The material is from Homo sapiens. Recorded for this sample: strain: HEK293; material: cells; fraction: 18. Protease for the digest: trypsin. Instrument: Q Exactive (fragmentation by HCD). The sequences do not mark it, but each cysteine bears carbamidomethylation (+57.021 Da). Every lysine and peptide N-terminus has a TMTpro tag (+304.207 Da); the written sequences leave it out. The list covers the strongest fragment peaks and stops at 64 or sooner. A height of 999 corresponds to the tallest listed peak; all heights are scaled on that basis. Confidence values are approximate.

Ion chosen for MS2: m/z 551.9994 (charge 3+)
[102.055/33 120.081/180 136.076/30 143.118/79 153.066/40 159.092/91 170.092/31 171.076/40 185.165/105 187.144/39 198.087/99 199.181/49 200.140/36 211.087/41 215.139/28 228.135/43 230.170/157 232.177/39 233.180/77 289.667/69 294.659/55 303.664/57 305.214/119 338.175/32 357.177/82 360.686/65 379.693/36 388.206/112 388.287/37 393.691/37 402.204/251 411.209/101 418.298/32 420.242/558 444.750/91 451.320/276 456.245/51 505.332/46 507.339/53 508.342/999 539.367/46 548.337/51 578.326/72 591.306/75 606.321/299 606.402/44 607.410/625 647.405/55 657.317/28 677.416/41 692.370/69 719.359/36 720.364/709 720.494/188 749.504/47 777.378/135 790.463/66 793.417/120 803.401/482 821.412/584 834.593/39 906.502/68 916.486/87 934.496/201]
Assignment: DWNTLIVGK
Reliability: 99%
Elemental formula: C64[13C]14H126N14[15N]4O20 | Error: +1.0 ppm | Share of listed intensity explained: 66% | Backbone bonds with an ion: 8 of 8 | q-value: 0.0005 | Organism: Homo sapiens | Neutral mass: 1652.976 Da | Order taken from the database: none
Matched peaks:
159.092: immonium W
187.144: int(TL-CO)
215.139: int(TL)
305.214: whole tag
420.242: b1
451.320: y1
508.342: y2
578.326: a2
606.321: b2
607.410: y3
692.370: a3
720.364: b3
720.494: y4
793.417: a4
803.401: b4-H2O
821.412: b4
906.502: a5
916.486: b5-H2O
934.496: b5